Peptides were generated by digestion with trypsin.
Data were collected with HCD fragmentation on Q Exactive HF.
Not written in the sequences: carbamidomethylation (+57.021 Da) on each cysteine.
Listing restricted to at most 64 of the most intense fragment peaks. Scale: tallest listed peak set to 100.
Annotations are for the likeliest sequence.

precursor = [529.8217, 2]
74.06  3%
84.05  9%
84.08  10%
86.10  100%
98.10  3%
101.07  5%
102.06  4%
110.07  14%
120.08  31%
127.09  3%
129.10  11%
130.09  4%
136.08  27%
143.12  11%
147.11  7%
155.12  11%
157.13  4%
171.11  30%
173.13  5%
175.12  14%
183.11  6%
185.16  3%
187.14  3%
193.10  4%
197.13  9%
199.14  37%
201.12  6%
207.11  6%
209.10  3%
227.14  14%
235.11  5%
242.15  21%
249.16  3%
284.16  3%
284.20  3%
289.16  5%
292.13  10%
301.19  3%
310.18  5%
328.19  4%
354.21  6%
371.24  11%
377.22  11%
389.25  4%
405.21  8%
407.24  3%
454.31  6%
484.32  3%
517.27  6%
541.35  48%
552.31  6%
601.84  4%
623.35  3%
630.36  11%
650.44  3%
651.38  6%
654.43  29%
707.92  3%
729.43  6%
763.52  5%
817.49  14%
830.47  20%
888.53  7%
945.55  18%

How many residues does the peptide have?
A total of 10 residues.

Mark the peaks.
y(1) = 175.12, y(3) = 371.24, y(4) = 484.32, y(5) = 541.35, y(6) = 654.43, y(7) = 817.49, y(8) = 888.53, y(9) = 945.55, b(2) = 171.11, b(3) = 242.15, b(4) = 405.21, y(3)-17 = 354.21, a(2) = 143.12, a(4) = 377.22, internal PV = 197.13, internal AY-28 = 207.11, internal AY = 235.11, internal LGL = 284.20, internal GAY = 292.13, imm L/I = 86.10, imm Y = 136.08

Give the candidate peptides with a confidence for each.
IGAYLGLPVR
Confidence in the match: very high
Likely interfering peptide: RALIPVLPKDDEFAYTIR (4+, m/z 530.05): y(3) = 389.25, b(4) = 454.31, y(4) = 552.31, y(5) = 623.35, b(6) = 650.44, b(7) = 763.52